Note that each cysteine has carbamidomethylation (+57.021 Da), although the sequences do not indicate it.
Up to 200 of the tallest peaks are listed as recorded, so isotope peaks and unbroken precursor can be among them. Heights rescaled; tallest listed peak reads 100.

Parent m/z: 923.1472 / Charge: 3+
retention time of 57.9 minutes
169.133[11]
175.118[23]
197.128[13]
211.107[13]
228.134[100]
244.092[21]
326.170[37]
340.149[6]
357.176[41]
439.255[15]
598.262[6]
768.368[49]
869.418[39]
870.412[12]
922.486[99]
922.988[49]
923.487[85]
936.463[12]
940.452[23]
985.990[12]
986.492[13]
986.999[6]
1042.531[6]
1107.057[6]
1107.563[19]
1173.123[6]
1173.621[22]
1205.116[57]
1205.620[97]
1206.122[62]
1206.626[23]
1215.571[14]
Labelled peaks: 175.118 [y(1)], 598.262 [y(4)], 768.368 [y(6)], 869.418 [y(7)], 940.452 [y(8)], 936.463 [y(17)^2], 985.990 [y(18)^2], 1042.531 [y(19)^2], 1107.057 [y(20)^2], 1205.116 [y(22)^2], 228.134 [b(2)], 357.176 [b(3)], 1173.123 [y(22)-64^2], 211.107 [b(2)-17], 340.149 [b(3)-17], 169.133 [PV-28 internal], 197.128 [PV internal], 244.092 [NE internal], 326.170 [EPV internal], 439.255 [PVEI internal], 986.492 [y(18)^2+i], 986.999 [y(18)^2+2i], 1107.563 [y(20)^2+i], 1173.621 [y(22)-64^2+i], 1205.620 [y(22)^2+i], 1206.122 [y(22)^2+2i], 1206.626 [y(22)^2+3i]
Match: LNEPVEIVGIKDTQTSTATGIEM(ox)FR isolated at M+2 (strong, 90%)
Formula: C119H197N31O42S; Share of listed intensity explained: 74%; Cleavages seen: 11 of 24

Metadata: Digestion of the proteins employed trypsin. Mass spectrometer used: Q Exactive HF.